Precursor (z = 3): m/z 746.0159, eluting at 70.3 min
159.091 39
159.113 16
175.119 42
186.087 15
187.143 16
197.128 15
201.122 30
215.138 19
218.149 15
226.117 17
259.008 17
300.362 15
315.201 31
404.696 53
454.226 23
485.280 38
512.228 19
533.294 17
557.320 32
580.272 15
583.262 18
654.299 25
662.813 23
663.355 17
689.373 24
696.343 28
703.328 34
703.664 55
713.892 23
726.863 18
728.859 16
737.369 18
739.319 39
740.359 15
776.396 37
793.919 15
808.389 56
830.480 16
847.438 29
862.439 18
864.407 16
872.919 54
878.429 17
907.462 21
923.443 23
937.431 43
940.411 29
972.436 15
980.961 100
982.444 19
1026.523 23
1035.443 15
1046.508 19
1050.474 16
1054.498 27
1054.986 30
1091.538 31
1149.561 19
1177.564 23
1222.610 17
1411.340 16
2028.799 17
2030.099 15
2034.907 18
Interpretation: GAFSEEYKRLDEDLAAYCR
Certainty: near certain
Modified residues: none | Theoretical neutral mass: 2235.0266 Da | Mass error: -0.3 ppm | Explained intensity: 38% | From protein: 2',3'-cyclic-nucleotide 3'-phosphodiesterase (CNP, P09543) | Position in protein: 94-112 | Species: Homo sapiens | Observed mass: 2235.026 Da | Order not fixed by the main ion series: G1-A2, R9-D11, E12-D13, A16-C18
Peak labels:
| m/z | ion |
|---|---|
| 980.961 | y16²⁺ |
| 808.389 | y13²⁺ |
| 703.664 | y17³⁺ iso1 |
| 872.919 | y14²⁺ |
| 937.431 | y15²⁺ |
| 175.119 | y1 |
| 703.328 | y17³⁺ |
| 940.411 | y8 |
| 696.343 | y6 |
| 1054.498 | y17²⁺ |
| 654.299 | y11-NH3²⁺ |
| 662.813 | y11²⁺ |
| 512.228 | y4 |
| 583.262 | y5 |
| 726.863 | y12²⁺ |
| 864.407 | y14-NH3²⁺ |
| 1050.474 | b9-H2O |
| 972.436 | y16-NH3²⁺ |

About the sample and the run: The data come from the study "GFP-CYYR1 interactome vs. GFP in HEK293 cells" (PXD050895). Derived from Homo sapiens. Sample conditions: strain: HEK293; material: cell lysate; extract: GFP-Trap affinity pull-down. Proteins were proteolysed with trypsin. These are HCD spectra acquired on Q Exactive HF-X.